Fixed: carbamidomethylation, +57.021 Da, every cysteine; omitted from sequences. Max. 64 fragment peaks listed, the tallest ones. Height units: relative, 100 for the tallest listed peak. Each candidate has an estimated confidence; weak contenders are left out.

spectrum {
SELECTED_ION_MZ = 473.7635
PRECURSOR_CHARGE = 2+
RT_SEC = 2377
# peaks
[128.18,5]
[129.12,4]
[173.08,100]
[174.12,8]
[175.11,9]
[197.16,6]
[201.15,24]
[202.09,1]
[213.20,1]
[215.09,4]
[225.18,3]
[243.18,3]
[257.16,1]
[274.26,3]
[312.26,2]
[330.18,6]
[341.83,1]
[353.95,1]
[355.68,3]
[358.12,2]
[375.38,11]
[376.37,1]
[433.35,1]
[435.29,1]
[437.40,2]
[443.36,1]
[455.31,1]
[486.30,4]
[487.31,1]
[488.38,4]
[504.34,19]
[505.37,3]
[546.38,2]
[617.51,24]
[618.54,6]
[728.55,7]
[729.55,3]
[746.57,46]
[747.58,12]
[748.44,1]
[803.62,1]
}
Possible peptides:
1. SIEIETVR (confidence 99%)
Modifications: none | Theoretical neutral mass: 945.5131 Da | Share of listed intensity explained: 81% | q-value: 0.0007 | Residues the ladder does not order: S1-I2
Fragment assignments: 173.08 is a2, 175.11 is y1, 201.15 is b2, 274.26 is y2, 330.18 is b3, 375.38 is y3, 376.37 is y3 isotope, 486.30 is y4-18, 504.34 is y4, 505.37 is y4 isotope, 617.51 is y5, 618.54 is y5 isotope, 728.55 is y6-18, 746.57 is y6, 747.58 is y6 isotope

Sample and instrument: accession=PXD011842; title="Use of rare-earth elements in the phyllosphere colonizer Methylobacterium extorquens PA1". Source organism: Methylorubrum extorquens PA1. Experimental condition: strain: PA1; material: bacterial cells. Enzyme: trypsin. Fragmentation by HCD; spectra measured on Orbitrap Fusion. Expect fragment mass errors of up to 0.5 m/z.